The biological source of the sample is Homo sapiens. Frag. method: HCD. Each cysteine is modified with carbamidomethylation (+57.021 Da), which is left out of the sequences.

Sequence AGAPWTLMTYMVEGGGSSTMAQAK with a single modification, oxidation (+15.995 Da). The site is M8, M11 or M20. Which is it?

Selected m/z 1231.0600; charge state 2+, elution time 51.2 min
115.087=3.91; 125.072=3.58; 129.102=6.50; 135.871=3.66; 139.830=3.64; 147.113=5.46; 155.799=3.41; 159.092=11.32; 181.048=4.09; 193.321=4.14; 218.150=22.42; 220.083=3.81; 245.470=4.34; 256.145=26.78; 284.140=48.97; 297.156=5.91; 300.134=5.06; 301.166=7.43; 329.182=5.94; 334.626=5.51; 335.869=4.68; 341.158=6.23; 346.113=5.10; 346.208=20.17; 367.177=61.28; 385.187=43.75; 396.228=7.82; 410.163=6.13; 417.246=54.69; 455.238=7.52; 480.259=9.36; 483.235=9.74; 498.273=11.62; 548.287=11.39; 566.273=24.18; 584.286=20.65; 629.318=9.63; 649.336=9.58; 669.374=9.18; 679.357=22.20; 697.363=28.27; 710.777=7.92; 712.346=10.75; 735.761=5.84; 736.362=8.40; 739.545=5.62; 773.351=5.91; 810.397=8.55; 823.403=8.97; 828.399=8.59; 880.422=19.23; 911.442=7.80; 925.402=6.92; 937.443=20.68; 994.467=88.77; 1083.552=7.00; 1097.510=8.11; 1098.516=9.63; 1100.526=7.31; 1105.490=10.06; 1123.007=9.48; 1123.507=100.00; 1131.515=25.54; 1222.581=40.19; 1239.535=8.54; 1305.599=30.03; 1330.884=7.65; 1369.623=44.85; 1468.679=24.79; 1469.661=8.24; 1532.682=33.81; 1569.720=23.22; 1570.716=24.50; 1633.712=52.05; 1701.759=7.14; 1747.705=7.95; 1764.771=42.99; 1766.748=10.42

M11, not M8, is consistent with y14 at 1369.623, y15 at 1532.682 and y16 at 1633.712. The site that agrees with y11 at 994.467, y12 at 1123.507 and y13 at 1222.581 is M11 and not M20. The peptide is AGAPWTLMTYM(+15.99)VEGGGSSTMAQAK; the site is M11.

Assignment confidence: 0.90
Peak assignments: 129.102 y1-H2O | 147.113 y1 | 159.092 immonium W | 218.150 y2 | 256.145 internal PW-CO | 284.140 internal PW | 297.156 b4 | 329.182 y3-NH3 | 346.208 y3 | 367.177 internal PWT-H2O | 385.187 internal PWT | 417.246 y4 | 455.238 a5 | 483.235 b5 | 498.273 internal PWTL | 548.287 y5 | 566.273 b6-H2O | 584.286 b6 | 649.336 y6 | 669.374 a7 | 679.357 b7-H2O | 697.363 b7 | 736.362 y7 | 810.397 b8-H2O | 823.403 y8 | 828.399 b8 | 880.422 y9 | 911.442 b9-H2O | 937.443 y10 | 994.467 y11 | 1105.490 y12-H2O | 1123.007 y21-NH3²⁺ | 1123.507 y12 | 1131.515 y21²⁺ | 1222.581 y13 | 1239.535 b11 | 1369.623 y14 | 1468.679 y15-CH4SO | 1532.682 y15 | 1569.720 y16-CH4SO | 1570.716 y16-CH4SO 13C | 1633.712 y16 | 1747.705 y17-NH3 | 1764.771 y17